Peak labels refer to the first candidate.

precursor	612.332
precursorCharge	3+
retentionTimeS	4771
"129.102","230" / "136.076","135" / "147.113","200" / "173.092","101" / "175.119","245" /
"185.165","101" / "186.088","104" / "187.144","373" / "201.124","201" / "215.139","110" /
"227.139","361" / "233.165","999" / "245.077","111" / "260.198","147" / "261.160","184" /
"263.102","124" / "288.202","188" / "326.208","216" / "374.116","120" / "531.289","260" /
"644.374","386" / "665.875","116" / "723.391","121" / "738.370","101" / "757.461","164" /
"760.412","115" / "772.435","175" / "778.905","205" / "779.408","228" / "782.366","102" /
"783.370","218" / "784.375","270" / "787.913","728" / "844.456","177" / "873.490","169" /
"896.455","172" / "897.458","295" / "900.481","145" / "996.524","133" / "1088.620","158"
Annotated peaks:
| m/z | ion |
|---|---|
| 147.11 | y1 |
| 260.20 | y2 |
| 187.14 | y3^2 |
| 760.41 | y6 |
| 873.49 | y7 |
| 1088.62 | y9 |
| 665.88 | y11^2 |
| 723.39 | y12^2 |
| 787.91 | y13^2 |
| 844.46 | y14^2 |
| 261.16 | b2 |
| 129.10 | y1-18 |
| 778.91 | y13-18^2 |
| 779.41 | y13-17^2 |
| 233.17 | a2 |
| 201.12 | internal-LS |
| 245.08 | internal-ED |
ID: FIEDELSKLEEELLK
Confidence in the match: 90%
Modifications: none
Formula: C83H135N17O29
Calculated mass: 1833.9612 Da
Intensity explained: 51%
Taxon: Psylliodes chrysocephalus
Measured neutral mass: 1833.974 Da
Residues whose order the peaks leave open: E5-L6, S7-K8

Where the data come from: Organism(s): Psylliodes chrysocephalus. Experimental condition: material: whole body, adult females (pool of 4). Cleaved with trypsin. Precursors were fragmented using HCD; instrument: Q Exactive.